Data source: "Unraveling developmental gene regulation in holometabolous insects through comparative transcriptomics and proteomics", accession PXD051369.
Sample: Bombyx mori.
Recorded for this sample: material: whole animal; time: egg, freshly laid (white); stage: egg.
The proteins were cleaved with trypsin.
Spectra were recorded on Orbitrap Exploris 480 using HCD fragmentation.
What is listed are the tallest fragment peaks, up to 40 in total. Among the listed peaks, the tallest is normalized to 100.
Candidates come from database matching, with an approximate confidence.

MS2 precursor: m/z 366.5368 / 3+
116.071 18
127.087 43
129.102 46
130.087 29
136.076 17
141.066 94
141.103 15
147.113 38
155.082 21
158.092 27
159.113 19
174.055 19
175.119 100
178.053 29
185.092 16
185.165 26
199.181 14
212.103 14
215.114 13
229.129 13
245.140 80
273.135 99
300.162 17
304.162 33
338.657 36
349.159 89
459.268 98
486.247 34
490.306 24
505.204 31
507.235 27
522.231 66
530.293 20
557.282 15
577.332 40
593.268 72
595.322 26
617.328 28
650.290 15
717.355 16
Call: LVAPSTSGTHK, probability 0.60
Observed mass: 1096.589 Da
Identified fragments: 147.113 is y1, 717.355 is y7, 129.102 is y1-H2O, 130.087 is y1-NH3, 185.165 is a2